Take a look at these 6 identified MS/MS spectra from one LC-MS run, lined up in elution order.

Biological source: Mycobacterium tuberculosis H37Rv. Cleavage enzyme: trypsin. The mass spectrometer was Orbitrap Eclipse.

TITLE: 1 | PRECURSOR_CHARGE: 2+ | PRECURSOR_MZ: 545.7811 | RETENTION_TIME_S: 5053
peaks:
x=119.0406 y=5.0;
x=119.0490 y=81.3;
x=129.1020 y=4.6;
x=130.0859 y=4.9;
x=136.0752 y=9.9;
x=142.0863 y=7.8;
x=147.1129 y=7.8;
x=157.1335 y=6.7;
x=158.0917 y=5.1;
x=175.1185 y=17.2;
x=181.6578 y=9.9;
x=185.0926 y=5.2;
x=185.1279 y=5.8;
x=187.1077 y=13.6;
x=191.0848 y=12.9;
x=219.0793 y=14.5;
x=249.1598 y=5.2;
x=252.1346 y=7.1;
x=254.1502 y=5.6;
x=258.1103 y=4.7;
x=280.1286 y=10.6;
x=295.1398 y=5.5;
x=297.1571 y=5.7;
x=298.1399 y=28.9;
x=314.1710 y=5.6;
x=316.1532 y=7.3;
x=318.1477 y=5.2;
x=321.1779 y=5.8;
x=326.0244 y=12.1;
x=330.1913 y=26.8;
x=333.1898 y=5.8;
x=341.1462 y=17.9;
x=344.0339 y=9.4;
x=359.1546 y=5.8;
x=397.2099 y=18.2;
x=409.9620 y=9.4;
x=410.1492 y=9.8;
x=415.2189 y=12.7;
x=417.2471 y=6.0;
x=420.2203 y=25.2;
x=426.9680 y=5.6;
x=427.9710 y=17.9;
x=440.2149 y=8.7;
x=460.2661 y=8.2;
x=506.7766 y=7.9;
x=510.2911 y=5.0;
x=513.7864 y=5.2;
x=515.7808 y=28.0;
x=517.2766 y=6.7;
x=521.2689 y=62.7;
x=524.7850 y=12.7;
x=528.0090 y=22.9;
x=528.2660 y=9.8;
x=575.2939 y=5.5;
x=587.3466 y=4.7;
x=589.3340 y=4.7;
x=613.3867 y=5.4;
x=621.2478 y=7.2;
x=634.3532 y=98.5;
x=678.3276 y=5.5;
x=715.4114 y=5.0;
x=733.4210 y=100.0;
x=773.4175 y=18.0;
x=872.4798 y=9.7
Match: M[Oxidation]AVDAAVQAAK
Est. probability: 90%
Peak assignments:
- 147.1129: y1
- 417.2471: y4
- 587.3466: y6
- 773.4175: y8
- 872.4798: y9
- 219.0793: b2
- 318.1477: b3
- 129.1020: y1-18
- 130.0859: y1-17
- 254.1502: b3-64
- 440.2149: b5-64
- 191.0848: a2

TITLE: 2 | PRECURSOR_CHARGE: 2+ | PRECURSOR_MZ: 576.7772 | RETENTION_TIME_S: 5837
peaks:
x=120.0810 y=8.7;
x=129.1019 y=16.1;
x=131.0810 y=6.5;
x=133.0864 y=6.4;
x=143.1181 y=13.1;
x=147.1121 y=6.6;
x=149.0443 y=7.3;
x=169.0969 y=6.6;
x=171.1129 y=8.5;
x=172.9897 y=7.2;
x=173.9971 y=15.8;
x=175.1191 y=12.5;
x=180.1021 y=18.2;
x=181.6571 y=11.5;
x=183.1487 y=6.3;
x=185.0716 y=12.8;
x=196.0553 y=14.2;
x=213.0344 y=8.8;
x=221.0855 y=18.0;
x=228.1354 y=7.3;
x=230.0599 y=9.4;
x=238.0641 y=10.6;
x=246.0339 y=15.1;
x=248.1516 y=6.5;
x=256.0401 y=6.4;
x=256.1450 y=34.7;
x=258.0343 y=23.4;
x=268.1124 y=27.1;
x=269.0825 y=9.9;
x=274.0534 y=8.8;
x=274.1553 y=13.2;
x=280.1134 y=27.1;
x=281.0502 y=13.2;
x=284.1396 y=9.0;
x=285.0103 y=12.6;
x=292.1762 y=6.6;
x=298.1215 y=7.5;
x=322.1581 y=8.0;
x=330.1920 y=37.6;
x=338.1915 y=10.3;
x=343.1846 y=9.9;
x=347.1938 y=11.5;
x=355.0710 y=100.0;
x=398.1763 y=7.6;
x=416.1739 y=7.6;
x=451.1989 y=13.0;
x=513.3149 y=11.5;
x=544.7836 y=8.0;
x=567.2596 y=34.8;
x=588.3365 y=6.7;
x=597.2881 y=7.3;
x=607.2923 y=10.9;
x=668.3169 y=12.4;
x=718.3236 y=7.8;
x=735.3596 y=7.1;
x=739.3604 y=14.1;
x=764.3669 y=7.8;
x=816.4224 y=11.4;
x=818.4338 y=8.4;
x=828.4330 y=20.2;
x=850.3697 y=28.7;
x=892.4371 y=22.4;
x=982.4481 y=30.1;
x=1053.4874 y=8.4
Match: VAGADAAYVC[Carbamidomethyl]R
Est. probability: 90%
Peak assignments:
- 175.1191: y1
- 597.2881: y4
- 668.3169: y5
- 739.3604: y6
- 982.4481: y9
- 1053.4874: y10
- 171.1129: b2
- 228.1354: b3
- 143.1181: a2

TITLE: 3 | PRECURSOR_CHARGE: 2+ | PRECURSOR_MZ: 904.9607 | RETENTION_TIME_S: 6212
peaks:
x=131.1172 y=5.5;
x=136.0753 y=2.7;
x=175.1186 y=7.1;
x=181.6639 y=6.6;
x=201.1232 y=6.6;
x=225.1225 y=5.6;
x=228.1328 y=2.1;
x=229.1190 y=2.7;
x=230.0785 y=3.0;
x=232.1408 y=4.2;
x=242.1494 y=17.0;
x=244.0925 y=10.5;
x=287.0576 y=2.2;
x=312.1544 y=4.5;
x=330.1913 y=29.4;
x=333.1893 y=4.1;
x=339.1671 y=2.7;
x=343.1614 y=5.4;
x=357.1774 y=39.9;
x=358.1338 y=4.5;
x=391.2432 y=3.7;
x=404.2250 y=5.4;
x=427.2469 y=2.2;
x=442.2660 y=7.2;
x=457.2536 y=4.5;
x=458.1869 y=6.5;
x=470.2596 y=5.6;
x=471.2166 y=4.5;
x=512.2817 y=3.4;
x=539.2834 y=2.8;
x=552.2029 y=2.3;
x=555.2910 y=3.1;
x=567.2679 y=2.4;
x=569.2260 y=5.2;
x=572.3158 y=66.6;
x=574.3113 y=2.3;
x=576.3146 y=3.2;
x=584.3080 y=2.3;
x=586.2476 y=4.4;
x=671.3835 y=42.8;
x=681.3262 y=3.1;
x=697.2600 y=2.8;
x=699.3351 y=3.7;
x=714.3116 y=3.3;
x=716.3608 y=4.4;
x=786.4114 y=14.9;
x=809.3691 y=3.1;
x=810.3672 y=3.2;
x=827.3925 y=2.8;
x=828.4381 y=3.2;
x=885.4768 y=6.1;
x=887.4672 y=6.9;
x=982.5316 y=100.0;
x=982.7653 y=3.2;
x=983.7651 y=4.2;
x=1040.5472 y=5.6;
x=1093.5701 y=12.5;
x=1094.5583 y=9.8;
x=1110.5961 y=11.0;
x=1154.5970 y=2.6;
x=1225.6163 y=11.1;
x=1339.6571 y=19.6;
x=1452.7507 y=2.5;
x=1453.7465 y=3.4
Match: LQDINDQPVDVPAATGR
Est. probability: 99%
Peak assignments:
- 175.1186: y1
- 232.1408: y2
- 333.1893: y3
- 404.2250: y4
- 572.3158: y6
- 671.3835: y7
- 786.4114: y8
- 885.4768: y9
- 982.5316: y10
- 1110.5961: y11
- 1225.6163: y12
- 1339.6571: y13
- 1452.7507: y14
- 242.1494: b2
- 357.1774: b3
- 470.2596: b4
- 584.3080: b5
- 699.3351: b6
- 827.3925: b7
- 457.2536: y5-18
- 555.2910: y6-17
- 1093.5701: y11-17
- 225.1225: b2-17
- 339.1671: b3-18
- 567.2679: b5-17
- 681.3262: b6-18
- 809.3691: b7-18
- 810.3672: b7-17
- 442.2660: a4
- 201.1232: internal DI-28
- 228.1328: internal IN
- 229.1190: internal DI
- 230.0785: internal ND
- 244.0925: internal QD
- 312.1544: internal PVD
- 343.1614: internal DIN
- 358.1338: internal NDQ
- 458.1869: internal DIND
- 471.2166: internal QDIN
- 1453.7465: y14 isotope

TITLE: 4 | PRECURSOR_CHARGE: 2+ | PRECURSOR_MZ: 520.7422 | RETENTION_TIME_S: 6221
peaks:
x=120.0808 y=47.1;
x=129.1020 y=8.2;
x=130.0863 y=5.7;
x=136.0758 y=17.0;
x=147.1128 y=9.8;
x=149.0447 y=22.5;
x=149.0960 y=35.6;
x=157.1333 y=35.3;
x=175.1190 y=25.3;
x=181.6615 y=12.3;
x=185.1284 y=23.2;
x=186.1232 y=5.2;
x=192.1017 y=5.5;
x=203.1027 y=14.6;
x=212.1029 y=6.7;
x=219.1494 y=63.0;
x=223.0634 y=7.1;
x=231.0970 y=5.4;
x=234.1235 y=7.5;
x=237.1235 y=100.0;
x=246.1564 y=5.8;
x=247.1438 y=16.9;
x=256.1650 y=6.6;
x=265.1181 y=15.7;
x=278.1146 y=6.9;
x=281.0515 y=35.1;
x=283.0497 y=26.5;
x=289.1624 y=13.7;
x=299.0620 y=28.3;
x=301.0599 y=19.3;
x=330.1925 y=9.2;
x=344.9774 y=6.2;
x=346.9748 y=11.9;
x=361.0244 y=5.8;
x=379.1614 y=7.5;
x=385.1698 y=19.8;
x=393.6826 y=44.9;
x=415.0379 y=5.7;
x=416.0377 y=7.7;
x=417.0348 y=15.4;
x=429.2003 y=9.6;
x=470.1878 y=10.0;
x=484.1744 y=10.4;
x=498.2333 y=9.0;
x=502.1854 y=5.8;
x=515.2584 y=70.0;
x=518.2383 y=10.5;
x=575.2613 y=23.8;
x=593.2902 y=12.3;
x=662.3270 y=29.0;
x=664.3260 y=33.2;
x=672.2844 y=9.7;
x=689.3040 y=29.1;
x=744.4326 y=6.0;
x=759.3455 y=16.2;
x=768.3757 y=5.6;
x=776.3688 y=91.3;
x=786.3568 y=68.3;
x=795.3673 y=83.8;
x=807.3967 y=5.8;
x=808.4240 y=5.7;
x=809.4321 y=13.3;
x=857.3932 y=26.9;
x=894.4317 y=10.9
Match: TYNFPENR
Est. probability: 99%
Peak assignments:
- 175.1190: y1
- 289.1624: y2
- 515.2584: y4
- 662.3270: y5
- 776.3688: y6
- 265.1181: b2
- 379.1614: b3
- 498.2333: y4-17
- 759.3455: y6-17
- 237.1235: a2
- 120.0808: Imm-F
- 136.0758: Imm-Y
Another precursor seems to contribute: AIAPNGPMDR, charge 2, m/z 521.26; its peaks: b2 185.1284, b3 256.1650, y4 518.2383, y5 575.2613, y6 689.3040, y7 786.3568, y8 857.3932

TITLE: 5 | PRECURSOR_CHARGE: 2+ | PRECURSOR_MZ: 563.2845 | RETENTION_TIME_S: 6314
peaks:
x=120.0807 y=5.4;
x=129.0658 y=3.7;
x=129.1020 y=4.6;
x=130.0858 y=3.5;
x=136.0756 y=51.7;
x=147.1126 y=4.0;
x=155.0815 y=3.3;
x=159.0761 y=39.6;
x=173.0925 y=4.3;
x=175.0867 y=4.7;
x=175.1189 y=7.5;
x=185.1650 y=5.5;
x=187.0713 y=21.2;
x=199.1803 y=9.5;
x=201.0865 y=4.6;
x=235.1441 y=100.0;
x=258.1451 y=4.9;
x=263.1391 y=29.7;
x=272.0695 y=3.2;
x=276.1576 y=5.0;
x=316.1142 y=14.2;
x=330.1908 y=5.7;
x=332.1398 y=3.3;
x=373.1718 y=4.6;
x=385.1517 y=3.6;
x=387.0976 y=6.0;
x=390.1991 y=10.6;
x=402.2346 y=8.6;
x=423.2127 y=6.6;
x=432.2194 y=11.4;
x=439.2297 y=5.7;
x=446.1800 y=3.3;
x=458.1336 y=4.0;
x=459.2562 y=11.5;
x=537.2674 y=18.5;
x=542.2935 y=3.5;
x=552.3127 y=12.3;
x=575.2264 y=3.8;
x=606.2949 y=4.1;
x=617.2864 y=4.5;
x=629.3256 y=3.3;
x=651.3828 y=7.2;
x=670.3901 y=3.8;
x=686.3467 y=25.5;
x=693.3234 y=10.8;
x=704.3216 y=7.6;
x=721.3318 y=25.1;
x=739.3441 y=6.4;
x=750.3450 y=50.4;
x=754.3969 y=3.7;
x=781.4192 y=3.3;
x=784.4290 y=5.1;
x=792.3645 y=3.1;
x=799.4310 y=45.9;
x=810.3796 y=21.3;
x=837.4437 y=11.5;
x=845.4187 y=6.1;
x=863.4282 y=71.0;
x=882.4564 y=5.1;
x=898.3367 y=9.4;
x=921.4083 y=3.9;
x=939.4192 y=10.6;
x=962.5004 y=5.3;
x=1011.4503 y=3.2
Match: YVLGSM[Oxidation]GPGTK
Est. probability: 99%
Peak assignments:
- 147.1126: y1
- 402.2346: y4
- 459.2562: y5
- 606.2949: y6
- 693.3234: y7
- 750.3450: y8
- 863.4282: y9
- 432.2194: y9^2
- 962.5004: y10
- 263.1391: b2
- 129.1020: y1-18
- 130.0858: y1-17
- 542.2935: y6-64
- 629.3256: y7-64
- 686.3467: y8-64
- 799.4310: y9-64
- 845.4187: y9-18
- 423.2127: y9-18^2
- 235.1441: a2
- 155.0815: internal GP
- 159.0761: internal GT
- 258.1451: internal LGS
- 136.0756: Imm-Y
Another precursor seems to contribute: EC[Carbamidomethyl]DAVLYTR, charge 2, m/z 563.76; its peaks: y1 175.1189, y3 439.2297, y4 552.3127, y5 651.3828, y7 837.4437

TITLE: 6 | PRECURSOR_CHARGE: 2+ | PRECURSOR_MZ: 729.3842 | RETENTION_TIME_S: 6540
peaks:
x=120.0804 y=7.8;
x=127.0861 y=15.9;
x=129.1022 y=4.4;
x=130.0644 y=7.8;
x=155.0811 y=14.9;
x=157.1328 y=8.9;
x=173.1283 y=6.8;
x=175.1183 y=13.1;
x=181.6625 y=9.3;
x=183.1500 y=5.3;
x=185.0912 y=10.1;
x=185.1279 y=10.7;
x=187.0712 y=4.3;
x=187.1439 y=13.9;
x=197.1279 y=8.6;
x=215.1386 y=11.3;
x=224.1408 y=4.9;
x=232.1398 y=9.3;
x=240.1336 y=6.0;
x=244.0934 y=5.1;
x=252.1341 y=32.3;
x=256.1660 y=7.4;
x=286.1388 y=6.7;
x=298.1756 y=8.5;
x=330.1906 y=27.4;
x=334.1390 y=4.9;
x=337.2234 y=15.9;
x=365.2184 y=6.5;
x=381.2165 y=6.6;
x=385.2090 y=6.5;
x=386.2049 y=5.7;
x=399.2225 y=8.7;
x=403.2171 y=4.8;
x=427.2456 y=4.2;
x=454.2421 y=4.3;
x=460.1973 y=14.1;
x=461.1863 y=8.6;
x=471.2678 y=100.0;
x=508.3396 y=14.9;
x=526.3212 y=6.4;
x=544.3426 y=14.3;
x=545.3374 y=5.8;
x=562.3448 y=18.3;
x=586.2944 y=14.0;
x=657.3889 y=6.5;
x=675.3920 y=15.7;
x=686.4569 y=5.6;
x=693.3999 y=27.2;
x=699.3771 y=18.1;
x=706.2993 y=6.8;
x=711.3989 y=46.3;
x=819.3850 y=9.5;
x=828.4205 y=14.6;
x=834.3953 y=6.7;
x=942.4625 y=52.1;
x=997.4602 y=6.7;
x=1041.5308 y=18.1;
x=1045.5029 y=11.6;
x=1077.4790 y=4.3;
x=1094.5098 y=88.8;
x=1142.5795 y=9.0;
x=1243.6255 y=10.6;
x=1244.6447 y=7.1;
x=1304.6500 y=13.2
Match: ITTTVNELDPAGAR
Est. probability: 99%
Peak assignments:
- 175.1183: y1
- 471.2678: y5
- 586.2944: y6
- 699.3771: y7
- 828.4205: y8
- 942.4625: y9
- 1041.5308: y10
- 1142.5795: y11
- 1243.6255: y12
- 215.1386: b2
- 454.2421: y5-17
- 197.1279: b2-18
- 298.1756: b3-18
- 399.2225: b4-18
- 187.1439: a2
- 403.2171: internal TTTV